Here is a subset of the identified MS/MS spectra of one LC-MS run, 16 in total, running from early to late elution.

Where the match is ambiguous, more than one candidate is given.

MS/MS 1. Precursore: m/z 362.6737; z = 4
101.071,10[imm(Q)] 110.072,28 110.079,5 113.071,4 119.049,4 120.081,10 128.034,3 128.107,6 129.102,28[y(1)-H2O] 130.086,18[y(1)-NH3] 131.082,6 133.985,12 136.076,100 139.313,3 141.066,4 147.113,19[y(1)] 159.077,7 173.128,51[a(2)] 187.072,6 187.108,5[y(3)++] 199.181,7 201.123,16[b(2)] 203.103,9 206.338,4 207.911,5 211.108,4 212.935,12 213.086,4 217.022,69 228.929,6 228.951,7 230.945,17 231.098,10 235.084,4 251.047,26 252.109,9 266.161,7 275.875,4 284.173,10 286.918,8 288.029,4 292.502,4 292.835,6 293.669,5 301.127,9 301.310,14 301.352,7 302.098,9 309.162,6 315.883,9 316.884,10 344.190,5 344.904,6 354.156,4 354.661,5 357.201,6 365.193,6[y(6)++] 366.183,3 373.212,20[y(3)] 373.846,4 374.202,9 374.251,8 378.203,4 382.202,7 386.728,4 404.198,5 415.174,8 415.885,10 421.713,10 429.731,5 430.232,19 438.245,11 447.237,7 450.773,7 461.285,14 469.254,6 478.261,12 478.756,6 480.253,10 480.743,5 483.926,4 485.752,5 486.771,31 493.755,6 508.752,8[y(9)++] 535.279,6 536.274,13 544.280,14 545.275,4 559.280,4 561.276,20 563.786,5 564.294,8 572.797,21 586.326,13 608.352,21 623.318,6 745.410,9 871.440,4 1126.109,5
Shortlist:
1) VTQCEASENIPEK 90%
Probably mixed in: ILNHFSARK, 3+, precursor 362.54. Ions: y(3) 374.251, y(4) 461.285, y(5) 608.352, y(6) 745.410

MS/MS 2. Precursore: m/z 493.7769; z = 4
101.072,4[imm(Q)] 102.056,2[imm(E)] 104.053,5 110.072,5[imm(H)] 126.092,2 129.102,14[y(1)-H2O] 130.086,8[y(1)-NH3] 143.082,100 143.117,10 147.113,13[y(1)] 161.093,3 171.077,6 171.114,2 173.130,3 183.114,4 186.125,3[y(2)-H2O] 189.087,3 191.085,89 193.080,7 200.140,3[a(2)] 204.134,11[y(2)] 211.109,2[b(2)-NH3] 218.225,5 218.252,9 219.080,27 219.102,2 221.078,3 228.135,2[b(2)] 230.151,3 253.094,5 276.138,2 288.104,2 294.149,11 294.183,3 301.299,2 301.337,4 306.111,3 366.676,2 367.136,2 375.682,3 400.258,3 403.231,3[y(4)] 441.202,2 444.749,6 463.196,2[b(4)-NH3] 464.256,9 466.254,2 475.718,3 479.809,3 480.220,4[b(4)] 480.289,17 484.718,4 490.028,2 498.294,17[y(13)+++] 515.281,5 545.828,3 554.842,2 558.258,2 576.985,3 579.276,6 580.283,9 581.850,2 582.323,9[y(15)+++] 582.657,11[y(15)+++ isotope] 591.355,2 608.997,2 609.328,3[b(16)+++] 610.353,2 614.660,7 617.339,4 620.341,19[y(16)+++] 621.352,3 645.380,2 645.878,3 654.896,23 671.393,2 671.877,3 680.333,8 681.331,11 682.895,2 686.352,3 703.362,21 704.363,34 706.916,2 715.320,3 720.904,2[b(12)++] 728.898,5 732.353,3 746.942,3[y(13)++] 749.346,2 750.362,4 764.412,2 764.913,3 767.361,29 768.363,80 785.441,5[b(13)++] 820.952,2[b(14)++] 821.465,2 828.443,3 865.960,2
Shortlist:
1) INHDLRHRVTVVEAQGK 90%
Probably mixed in: SMSTDGLM(ox)K, 2+, precursor 493.22. Ions: b(2) 219.080, y(2) 294.149, b(3) 306.111, y(4) 464.256, y(6) 680.333, y(7) 767.361

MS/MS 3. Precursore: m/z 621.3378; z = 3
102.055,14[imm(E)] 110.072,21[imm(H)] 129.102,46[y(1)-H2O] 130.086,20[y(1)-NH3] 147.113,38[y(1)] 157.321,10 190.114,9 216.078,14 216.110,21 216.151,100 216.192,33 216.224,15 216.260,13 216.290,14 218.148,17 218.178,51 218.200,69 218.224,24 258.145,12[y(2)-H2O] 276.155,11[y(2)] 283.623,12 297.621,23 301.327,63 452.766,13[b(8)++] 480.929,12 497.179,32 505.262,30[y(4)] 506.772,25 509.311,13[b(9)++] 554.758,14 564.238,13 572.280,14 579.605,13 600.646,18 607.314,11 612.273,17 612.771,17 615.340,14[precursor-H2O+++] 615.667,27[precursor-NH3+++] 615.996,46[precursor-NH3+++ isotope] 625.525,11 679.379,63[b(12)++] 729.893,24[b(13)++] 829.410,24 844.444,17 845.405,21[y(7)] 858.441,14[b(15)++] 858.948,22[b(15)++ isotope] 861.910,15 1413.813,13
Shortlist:
1) LGRRNGLHLPQDTQEK 90%

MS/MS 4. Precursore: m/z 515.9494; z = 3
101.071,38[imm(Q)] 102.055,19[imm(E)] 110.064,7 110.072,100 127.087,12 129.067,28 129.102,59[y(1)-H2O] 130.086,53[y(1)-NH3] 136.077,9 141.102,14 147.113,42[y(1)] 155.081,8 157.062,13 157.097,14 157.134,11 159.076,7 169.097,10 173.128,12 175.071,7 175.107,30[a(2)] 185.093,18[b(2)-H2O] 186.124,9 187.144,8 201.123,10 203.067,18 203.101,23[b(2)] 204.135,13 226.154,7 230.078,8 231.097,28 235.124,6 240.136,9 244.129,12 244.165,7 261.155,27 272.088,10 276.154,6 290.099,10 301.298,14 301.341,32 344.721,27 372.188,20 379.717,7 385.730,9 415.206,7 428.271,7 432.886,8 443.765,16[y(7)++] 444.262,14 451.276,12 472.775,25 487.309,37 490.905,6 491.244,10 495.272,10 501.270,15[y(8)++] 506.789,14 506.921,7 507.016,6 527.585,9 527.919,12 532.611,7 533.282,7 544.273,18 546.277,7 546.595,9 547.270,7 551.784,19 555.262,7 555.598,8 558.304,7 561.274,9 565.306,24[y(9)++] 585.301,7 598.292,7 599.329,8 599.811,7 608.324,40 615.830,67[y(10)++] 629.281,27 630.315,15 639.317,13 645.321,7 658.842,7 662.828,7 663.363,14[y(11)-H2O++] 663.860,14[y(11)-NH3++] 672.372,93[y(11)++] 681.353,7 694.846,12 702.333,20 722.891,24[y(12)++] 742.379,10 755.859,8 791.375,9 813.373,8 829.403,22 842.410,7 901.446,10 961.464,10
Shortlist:
1) TTLTQDINREARK 99%

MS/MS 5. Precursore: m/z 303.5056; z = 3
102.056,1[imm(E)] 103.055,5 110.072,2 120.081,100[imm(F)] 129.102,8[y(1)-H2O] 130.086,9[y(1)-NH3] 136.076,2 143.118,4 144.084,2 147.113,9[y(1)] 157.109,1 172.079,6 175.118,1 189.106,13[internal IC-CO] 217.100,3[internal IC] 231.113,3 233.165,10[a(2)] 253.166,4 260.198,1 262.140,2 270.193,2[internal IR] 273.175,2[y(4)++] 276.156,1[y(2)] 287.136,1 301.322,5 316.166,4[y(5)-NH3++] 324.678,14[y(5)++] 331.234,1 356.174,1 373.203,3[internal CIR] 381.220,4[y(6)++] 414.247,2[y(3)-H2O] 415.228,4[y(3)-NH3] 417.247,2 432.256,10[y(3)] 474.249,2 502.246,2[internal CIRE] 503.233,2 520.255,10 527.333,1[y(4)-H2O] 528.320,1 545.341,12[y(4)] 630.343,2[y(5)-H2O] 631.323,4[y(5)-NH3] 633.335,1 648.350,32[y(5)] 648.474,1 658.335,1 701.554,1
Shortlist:
1) FICIREK 99%

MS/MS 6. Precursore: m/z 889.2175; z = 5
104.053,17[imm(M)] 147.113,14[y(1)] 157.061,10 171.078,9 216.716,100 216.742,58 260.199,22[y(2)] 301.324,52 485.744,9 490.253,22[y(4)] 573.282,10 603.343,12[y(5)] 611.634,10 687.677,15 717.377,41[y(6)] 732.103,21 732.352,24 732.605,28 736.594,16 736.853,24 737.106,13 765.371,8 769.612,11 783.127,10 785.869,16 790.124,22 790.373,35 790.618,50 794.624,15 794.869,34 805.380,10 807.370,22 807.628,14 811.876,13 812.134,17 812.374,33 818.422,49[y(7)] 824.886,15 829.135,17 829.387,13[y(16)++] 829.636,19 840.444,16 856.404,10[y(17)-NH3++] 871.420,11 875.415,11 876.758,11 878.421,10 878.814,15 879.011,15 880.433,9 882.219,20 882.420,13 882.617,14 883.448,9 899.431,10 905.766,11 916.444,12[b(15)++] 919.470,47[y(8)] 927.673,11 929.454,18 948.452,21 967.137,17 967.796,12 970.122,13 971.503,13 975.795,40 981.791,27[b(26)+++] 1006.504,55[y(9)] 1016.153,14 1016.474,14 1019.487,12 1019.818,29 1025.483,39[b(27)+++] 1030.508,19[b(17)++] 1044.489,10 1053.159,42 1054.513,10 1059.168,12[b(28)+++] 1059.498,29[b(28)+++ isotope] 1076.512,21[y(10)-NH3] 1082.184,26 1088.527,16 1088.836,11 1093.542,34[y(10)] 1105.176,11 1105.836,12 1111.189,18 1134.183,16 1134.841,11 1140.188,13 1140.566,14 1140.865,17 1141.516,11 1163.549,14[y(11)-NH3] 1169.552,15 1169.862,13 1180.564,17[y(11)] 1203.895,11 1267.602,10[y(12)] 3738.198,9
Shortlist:
1) LSQLRESREQHQHSDLDSNQTHSAGTMTSSSSTTNIDDLK 90%

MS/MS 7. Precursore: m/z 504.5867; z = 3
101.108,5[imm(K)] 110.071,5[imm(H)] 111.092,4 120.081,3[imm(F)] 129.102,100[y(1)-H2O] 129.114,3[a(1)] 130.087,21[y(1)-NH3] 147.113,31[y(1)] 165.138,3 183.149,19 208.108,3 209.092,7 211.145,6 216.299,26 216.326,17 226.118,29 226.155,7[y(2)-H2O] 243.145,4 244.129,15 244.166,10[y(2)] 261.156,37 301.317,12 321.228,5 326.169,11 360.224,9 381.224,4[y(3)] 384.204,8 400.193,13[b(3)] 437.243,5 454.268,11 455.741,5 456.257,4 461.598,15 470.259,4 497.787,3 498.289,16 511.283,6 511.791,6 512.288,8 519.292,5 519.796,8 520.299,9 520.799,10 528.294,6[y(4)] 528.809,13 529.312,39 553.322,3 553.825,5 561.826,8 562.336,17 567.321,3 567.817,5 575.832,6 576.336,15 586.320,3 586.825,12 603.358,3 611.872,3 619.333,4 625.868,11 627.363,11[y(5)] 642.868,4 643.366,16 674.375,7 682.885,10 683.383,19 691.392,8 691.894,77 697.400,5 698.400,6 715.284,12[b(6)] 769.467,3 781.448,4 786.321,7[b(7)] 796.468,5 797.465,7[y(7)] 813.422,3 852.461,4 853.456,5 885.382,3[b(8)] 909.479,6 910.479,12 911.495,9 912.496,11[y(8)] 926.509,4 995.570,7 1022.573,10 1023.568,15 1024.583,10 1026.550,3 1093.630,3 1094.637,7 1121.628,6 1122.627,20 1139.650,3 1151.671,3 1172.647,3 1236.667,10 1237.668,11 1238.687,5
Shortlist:
1) RENPCDAVVFHPK 90%

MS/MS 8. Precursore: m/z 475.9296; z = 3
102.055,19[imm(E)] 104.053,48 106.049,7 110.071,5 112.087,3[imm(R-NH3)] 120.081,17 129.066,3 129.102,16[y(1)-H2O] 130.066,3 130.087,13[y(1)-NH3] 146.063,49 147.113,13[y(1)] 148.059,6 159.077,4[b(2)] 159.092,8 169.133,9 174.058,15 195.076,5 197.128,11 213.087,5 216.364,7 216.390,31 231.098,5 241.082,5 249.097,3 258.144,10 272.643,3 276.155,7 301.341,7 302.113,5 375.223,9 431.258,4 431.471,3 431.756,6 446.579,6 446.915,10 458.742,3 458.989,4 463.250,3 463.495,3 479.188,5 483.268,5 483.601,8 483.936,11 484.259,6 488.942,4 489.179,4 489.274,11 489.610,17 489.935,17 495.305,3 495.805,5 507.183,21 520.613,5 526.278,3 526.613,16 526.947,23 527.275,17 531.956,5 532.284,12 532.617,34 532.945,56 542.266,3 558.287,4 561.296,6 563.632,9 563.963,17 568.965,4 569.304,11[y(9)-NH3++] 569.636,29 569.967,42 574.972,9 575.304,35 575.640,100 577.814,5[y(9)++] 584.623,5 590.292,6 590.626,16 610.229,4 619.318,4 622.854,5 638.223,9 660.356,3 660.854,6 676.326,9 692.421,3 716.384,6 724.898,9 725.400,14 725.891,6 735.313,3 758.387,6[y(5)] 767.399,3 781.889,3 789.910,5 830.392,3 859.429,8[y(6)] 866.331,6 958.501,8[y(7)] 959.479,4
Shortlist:
1) ASIPVVTYYERK 85%

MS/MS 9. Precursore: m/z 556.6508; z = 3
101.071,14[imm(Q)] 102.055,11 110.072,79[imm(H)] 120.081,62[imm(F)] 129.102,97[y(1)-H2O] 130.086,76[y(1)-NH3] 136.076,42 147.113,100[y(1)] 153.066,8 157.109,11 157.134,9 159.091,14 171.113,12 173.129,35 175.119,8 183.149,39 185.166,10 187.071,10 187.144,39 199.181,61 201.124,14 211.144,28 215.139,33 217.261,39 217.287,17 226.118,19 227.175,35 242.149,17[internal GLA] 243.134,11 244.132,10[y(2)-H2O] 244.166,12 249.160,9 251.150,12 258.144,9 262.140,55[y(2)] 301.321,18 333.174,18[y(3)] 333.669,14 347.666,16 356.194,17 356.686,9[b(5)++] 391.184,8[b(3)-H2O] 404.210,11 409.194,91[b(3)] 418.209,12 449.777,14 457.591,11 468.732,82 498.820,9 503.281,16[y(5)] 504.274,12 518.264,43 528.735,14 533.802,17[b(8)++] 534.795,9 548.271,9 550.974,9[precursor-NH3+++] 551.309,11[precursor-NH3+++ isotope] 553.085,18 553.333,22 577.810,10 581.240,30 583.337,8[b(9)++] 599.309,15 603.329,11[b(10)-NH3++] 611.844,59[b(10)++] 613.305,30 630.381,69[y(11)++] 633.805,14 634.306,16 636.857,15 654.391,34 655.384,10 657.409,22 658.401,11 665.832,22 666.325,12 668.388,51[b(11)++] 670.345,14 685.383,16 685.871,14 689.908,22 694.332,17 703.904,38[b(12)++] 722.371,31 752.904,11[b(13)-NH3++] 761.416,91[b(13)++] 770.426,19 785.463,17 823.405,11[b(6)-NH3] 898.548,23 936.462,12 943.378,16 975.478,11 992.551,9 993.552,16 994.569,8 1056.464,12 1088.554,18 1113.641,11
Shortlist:
1) RHDFRQLLVGLADK 99%
Probably mixed in: DGRDHIIEVVGSSM(ox)PLIGDHQDEDK, 5+, precursor 556.47. Ions: b(5) 581.240, b(6) 694.332, y(8) 943.378, y(9) 1056.464

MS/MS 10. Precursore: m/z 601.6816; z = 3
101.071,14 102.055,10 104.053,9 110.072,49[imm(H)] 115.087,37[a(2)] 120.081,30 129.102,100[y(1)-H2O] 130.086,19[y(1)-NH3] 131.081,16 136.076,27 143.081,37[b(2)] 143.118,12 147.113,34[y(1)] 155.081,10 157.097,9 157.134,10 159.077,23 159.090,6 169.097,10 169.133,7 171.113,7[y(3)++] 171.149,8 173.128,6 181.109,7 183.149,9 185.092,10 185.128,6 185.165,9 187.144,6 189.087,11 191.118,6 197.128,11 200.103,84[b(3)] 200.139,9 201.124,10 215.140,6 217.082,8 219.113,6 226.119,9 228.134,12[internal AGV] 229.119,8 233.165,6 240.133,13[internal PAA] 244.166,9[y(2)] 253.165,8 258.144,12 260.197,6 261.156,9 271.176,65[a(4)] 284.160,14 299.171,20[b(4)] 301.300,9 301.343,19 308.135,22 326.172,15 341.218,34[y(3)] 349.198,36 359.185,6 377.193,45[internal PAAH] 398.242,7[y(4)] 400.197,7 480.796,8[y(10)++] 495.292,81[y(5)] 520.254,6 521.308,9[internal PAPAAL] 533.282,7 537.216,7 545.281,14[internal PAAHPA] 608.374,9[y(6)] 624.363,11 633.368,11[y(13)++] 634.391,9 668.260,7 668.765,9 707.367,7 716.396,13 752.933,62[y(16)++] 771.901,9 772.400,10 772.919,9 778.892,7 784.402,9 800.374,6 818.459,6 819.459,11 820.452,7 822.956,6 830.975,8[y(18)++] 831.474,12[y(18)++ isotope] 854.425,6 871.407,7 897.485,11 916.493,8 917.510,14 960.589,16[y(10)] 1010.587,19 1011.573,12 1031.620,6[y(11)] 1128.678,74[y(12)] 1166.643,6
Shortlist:
1) AAGVPAAHPAPAALLPGPPK 99%

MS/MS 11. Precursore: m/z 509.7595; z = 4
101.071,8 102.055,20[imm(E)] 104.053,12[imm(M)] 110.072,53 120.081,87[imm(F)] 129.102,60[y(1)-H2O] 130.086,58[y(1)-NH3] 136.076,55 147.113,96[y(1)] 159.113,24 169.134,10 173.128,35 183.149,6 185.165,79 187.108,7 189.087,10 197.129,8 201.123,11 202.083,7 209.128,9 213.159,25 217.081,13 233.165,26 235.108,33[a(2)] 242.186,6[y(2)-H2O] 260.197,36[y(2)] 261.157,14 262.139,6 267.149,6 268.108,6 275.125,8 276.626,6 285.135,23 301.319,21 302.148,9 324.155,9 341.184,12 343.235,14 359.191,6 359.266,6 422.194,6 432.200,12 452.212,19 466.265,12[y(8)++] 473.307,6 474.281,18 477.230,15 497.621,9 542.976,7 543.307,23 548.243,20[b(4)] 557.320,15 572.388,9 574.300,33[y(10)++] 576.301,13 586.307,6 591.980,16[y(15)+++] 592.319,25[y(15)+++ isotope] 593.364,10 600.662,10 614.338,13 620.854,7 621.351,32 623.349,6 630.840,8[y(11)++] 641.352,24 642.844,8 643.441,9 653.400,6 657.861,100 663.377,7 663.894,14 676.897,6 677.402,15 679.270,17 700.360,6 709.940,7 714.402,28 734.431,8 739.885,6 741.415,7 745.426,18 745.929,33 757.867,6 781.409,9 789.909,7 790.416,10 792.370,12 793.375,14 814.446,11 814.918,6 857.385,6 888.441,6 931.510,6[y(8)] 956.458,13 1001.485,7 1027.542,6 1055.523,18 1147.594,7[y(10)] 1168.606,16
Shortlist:
1) DFERMPLSEASDRELLK 90%
Probably mixed in: RFAVFLSEVSENK, 3+, precursor 509.27. Ions: y(2) 261.157, b(4) 474.281, y(4) 477.230, y(5) 576.301, b(5) 621.351, b(6) 734.431, y(7) 792.370

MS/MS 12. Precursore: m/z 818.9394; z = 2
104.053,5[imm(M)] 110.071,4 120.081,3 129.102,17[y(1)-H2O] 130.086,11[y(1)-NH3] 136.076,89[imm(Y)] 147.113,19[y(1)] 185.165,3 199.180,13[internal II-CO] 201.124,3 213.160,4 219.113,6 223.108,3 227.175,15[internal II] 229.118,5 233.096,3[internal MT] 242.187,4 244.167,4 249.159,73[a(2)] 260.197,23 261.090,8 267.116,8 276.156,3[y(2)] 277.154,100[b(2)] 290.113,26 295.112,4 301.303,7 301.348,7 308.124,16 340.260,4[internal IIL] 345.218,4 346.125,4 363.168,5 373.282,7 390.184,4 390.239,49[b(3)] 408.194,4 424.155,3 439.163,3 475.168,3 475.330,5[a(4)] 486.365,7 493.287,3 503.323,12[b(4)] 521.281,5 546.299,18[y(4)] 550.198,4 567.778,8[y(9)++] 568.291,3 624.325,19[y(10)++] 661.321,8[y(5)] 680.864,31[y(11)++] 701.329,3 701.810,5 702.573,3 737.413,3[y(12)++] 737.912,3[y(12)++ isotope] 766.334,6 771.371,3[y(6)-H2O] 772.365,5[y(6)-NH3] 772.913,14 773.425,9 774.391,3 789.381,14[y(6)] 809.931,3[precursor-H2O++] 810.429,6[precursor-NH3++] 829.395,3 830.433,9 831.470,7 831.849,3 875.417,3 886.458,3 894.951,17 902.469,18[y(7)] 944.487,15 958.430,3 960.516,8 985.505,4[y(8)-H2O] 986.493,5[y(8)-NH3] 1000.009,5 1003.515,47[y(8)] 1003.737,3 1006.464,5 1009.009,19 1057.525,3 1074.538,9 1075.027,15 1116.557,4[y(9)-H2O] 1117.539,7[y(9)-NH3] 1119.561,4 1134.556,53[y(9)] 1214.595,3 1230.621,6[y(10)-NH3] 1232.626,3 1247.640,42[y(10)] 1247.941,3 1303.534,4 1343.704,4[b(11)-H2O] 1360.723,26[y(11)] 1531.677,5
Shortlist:
1) YIILMTLQDRNEK 99%

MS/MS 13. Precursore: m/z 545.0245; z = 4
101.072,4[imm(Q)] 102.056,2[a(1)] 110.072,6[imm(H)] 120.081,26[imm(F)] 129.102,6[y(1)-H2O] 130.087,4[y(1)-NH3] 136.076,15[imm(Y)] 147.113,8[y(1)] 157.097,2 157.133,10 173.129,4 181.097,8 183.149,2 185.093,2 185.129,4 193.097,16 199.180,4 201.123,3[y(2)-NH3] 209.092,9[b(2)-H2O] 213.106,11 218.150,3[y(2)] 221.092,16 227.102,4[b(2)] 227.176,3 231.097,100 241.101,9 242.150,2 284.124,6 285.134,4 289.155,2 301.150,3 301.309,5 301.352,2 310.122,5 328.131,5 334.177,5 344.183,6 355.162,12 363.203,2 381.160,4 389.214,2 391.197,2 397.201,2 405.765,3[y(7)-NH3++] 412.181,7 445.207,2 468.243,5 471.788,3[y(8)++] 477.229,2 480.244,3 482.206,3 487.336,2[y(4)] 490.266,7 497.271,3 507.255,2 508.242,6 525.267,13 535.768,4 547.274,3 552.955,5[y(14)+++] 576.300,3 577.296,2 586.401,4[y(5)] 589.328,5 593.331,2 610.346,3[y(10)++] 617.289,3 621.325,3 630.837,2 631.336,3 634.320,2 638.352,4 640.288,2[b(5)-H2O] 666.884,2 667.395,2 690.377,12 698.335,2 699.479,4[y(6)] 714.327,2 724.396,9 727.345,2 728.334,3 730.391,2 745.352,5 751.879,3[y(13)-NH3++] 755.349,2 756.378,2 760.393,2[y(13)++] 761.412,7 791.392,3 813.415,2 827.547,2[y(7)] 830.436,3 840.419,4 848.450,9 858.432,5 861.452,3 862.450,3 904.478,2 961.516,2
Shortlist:
1) EPFFHGQDNYDQLVRIAK 99%

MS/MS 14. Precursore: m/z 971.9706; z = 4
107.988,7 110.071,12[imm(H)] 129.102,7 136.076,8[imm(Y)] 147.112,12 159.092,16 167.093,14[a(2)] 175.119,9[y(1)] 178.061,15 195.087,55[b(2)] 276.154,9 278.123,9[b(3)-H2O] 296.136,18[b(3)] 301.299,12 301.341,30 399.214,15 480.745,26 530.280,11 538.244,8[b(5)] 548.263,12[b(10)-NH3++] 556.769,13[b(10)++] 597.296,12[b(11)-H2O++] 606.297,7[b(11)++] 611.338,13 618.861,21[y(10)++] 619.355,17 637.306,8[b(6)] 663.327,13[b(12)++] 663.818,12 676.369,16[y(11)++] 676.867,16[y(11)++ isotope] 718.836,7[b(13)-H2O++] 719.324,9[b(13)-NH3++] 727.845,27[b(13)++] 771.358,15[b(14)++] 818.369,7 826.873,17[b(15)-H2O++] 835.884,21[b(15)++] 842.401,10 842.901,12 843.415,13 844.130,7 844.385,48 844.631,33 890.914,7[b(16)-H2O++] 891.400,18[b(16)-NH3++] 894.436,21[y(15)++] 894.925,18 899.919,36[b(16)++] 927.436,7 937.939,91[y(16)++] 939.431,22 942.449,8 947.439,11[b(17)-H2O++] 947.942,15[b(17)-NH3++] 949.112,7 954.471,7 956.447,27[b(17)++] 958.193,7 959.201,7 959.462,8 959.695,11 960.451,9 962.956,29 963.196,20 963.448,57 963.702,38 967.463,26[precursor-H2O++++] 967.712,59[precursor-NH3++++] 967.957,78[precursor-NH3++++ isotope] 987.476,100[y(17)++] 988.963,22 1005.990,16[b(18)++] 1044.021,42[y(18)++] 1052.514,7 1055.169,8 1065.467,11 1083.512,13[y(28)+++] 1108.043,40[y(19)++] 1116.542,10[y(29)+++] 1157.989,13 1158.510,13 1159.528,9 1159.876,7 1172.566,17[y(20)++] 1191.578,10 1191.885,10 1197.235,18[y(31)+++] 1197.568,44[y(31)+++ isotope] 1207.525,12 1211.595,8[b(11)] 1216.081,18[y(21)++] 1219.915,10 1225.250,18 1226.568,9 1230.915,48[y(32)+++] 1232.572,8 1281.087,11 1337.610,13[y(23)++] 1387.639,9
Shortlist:
1) GHTNQVSRMTVNESEQLVSCSMDDTVRYTNLTLR 90%

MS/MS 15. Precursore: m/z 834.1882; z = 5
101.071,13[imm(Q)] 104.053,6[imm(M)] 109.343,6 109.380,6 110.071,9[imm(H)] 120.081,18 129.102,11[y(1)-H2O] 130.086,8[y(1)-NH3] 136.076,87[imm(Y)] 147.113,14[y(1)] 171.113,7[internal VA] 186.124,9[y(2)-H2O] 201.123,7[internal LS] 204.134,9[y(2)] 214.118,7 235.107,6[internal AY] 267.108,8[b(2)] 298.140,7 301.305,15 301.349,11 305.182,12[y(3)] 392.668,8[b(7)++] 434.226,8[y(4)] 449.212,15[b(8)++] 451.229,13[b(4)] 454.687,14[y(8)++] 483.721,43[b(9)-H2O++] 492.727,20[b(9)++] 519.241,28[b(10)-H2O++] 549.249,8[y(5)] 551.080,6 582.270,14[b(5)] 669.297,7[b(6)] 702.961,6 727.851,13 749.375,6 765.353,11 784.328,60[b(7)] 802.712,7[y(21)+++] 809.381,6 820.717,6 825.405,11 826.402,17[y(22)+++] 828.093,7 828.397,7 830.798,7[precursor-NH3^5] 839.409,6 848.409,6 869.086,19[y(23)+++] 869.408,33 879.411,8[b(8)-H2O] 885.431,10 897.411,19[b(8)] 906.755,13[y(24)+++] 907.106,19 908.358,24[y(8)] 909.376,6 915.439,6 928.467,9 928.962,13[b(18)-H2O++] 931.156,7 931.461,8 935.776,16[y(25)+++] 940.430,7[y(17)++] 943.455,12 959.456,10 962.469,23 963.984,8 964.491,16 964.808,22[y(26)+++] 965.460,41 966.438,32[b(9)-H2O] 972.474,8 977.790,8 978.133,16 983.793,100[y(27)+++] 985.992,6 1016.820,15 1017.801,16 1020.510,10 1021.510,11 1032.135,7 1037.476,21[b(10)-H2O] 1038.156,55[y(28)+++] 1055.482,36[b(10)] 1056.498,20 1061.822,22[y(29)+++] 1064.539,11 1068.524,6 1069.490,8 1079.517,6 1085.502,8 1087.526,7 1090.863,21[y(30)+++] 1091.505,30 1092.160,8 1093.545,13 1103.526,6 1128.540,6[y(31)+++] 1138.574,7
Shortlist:
1) HEALMSDLSAYGSSIQALREQAQSCRQQVAPM(ox)DDETGK 99%

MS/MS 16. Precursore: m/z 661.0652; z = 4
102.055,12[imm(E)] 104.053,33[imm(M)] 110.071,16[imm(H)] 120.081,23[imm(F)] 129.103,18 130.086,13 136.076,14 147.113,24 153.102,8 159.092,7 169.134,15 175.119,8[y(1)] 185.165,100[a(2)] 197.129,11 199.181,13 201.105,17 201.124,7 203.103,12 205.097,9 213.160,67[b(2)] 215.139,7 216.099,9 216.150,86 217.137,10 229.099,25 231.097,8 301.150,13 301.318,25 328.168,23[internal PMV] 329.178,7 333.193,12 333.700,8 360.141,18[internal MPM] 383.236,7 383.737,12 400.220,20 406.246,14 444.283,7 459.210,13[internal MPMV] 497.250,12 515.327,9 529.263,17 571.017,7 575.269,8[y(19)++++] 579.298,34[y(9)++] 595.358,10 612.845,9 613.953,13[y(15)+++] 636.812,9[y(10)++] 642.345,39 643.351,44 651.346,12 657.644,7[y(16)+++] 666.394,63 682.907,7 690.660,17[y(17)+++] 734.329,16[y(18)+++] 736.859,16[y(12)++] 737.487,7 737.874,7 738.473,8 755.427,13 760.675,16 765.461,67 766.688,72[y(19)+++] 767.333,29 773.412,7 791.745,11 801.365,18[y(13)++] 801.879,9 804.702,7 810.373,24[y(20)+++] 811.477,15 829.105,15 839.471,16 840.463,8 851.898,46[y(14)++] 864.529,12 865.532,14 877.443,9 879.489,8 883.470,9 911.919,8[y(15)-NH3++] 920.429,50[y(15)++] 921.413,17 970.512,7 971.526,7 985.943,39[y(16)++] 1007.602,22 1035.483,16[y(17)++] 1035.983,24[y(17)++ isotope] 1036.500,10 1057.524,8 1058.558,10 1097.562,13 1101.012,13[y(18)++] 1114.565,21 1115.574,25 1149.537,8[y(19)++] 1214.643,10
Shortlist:
1) VIMPMVMHTEAEDVSFRFMSQR 99%

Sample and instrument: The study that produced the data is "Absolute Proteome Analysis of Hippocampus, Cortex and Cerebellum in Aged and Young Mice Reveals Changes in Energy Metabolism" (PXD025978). The biological source of the sample is Mus musculus. Experimental condition: strain: C57BL/10J; extract: SDS lysate, MED FASP LysC and trypsin digest. The protease here was trypsin. Tandem mass spectra were obtained on Q Exactive HF by means of HCD fragmentation.